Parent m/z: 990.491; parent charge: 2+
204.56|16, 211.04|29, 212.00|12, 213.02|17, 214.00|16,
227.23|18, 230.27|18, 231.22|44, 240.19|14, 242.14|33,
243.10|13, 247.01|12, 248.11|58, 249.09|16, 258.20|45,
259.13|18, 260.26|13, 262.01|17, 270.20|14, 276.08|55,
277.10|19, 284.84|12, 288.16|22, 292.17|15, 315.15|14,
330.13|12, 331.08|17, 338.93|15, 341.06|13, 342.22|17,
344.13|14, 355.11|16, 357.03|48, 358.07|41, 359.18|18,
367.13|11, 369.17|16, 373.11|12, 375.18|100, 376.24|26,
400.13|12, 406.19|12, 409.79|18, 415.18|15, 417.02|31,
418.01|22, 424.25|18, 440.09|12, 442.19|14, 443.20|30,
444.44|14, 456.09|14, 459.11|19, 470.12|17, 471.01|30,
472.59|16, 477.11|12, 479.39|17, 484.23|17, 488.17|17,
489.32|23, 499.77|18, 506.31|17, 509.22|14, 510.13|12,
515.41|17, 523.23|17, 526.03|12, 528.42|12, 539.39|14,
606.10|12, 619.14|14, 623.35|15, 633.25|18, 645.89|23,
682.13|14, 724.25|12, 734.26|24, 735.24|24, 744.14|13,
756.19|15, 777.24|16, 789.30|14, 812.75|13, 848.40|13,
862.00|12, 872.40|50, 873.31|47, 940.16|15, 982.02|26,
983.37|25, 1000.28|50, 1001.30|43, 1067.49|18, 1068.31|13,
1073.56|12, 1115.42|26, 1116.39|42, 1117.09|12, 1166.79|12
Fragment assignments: 375.18 [b3]; 248.11 [a2]; 276.08 [b2]; 872.40 [y7]; 1000.28 [y8]; 357.03 [b3-18]; 258.20 [b2-18]; 417.02 [y3]; 1115.42 [y9]; 376.24 [b3 isotope]; 735.24 [b6-17]; 734.26 [b6-18]; 288.16 [y2]; 633.25 [b5-18]; 488.17 [b4]; 470.12 [b4-18]; 623.35 [a5]; 270.20 [y2-18]; 848.40 [b7-17]; 724.25 [a6]
What it could be:
* QFVLYTLDQPENDELR (99%)
PTMs: none | Protein match: Ribonuclease P protein component (rnpA, P25814) | Position in protein: 27-42 | Species: Bacillus subtilis | Order not fixed by the main ion series: Q1-F2, Y5-L7, P10-D13, L15-R16

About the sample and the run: Sample organism: Bacillus subtilis subsp. subtilis NCIB 3610 = ATCC 6051 = DSM 10. The digest was prepared with trypsin. For these spectra the fragmentation method was HCD. MS2 resolution: low (0.5 m/z tolerance).